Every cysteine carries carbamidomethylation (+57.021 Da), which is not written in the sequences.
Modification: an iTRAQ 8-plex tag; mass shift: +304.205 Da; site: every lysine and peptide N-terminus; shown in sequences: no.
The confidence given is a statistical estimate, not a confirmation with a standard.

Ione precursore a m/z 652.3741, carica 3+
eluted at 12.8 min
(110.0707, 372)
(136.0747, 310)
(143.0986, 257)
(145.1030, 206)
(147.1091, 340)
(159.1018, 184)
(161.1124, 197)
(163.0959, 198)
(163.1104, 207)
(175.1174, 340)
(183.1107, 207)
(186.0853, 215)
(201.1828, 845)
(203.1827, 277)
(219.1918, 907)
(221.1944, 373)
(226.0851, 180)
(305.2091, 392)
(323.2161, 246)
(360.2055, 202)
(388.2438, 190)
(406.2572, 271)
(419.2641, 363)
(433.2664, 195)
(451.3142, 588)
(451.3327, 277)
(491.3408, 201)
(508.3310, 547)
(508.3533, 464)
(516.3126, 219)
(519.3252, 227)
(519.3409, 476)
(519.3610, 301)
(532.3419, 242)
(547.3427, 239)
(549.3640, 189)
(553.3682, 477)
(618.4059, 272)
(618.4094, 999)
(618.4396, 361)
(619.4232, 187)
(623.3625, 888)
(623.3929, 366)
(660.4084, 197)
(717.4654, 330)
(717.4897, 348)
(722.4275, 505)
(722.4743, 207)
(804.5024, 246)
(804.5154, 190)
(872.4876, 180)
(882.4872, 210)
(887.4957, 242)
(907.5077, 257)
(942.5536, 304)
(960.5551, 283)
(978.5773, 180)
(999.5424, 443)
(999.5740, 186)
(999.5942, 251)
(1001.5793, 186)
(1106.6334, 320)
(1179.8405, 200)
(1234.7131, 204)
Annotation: 451.3142 [y1 +K] | 508.3310 [y2 +G] | 406.2572 [b1 +T] | 519.3409 [b2 +I] | 618.4094 [b3 +V] | 717.4897 [b4 +V] | 804.5154 [b5 +S] | 978.5773 [b7 +SS] | 1106.6334 [b9 +AG] | 1234.7131 [b10 +Q] | 960.5551 [b7-H2O] | 491.3408 [a2] | 305.2091 [cleaved tag]
Likeliest peptide: TIVVSSSAGQVNGK
Est. probability: 99%
Molecular formula: C70[13C]14H147N23[15N]2O27; Calculated mass: 1954.1309 Da; Mass error: -15.5 ppm; Cleavages seen: 10 of 13; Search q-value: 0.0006; Neutral mass: 1954.100 Da

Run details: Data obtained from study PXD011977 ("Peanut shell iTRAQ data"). The sample derives from Arachis hypogaea. The sample: run type: fraction series; material: shell; extract: high-pH reversed-phase peptide fraction; itraq channels: mixed treatment conditions. Cleaved with trypsin. Analysis was carried out on TripleTOF 5600.